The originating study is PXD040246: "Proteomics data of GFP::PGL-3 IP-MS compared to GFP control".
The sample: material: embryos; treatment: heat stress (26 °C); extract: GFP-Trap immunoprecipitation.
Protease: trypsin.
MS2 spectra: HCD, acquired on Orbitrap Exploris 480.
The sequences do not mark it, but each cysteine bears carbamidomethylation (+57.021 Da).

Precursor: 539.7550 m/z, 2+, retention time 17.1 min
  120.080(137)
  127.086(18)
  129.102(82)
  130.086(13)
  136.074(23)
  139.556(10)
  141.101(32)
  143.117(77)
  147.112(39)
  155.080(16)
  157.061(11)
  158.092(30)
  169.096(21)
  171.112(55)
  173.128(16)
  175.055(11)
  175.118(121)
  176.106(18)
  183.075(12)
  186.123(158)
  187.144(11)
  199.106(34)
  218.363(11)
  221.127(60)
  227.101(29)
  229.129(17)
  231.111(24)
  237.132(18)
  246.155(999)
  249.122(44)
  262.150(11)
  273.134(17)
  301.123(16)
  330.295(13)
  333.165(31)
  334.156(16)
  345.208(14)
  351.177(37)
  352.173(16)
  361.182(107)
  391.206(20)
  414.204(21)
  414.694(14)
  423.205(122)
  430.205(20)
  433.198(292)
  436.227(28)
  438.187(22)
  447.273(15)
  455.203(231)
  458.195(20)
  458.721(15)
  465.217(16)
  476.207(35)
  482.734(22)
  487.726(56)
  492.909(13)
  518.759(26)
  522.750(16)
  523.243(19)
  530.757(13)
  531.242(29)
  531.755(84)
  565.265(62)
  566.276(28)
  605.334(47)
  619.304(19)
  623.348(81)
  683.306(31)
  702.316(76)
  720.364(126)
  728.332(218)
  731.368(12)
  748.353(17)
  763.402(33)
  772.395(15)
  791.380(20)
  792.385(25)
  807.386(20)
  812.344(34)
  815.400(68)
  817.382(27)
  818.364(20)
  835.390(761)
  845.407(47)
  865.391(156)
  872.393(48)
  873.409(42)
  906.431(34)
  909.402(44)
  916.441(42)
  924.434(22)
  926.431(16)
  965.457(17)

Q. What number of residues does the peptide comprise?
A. Residue count: 8.

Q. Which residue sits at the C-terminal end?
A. Arginine [R].

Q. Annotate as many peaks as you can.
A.
m/z 175.118: y1 +R
m/z 436.227: y3 +NF
m/z 565.265: y4 +E
m/z 728.332: y5 +Y
m/z 865.391: y6 +H
m/z 433.198: y6++
m/z 482.734: y7++ +V
m/z 351.177: b3 +NVH
m/z 158.092: y1-NH3
m/z 333.165: b3-H2O
m/z 186.123: a2
m/z 531.242: parent-NH3++
m/z 120.080: immonium F
m/z 136.074: immonium Y

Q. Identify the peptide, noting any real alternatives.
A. NVHYENFR [firm]

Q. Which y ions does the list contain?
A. y1, y3, y4, y5, y6 and y7.